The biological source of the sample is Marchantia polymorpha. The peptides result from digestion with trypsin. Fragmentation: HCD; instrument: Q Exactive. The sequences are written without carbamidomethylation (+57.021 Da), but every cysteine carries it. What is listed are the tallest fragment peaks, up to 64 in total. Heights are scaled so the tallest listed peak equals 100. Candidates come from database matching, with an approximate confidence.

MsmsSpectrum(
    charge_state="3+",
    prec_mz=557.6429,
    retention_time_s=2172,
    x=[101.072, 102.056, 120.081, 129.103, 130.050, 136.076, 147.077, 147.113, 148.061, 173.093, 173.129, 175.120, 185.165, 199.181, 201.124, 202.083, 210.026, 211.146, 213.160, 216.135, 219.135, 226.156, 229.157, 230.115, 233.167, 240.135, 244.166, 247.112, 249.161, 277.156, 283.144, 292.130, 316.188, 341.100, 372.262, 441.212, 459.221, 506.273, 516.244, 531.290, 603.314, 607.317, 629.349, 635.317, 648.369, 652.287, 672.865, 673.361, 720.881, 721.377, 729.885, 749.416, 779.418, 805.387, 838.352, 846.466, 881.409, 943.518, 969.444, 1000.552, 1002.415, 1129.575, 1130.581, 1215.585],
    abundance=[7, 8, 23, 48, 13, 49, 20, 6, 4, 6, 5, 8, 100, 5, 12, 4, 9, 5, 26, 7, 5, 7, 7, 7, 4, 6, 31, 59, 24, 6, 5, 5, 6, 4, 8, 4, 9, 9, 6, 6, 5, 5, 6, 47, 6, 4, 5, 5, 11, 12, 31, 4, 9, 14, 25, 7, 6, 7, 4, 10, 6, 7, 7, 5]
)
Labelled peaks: 147.11 y1 +K | 244.17 y2 +P | 372.26 y3 +K | 648.37 y5 +FE | 749.42 y6 +T | 846.47 y7 +P | 943.52 y8 +P | 1000.55 y9 +G | 629.35 y11²⁺ +KE | 672.87 y12²⁺ +S | 729.89 y13²⁺ +N | 779.42 y14²⁺ +V | 213.16 b2 +LV | 129.10 y1-H2O | 226.16 y2-H2O | 720.88 y13-H2O²⁺ | 721.38 y13-NH3²⁺ | 185.17 a2 | 459.22 int NSKE | 603.31 int PTFEK | 102.06 immonium E | 120.08 immonium F | 673.36 y12²⁺ isotope
Interpretation: LVNSKEGPPTFEKPK, 99%
Modified residues: none | Theoretical neutral mass: 1669.9039 Da | Error: +1.8 ppm | Explained intensity: 46% | Bond coverage: 12 of 14 | Precursor neutral mass: 1669.907 Da | Order not fixed by the main ion series: K5-E6, F11-E12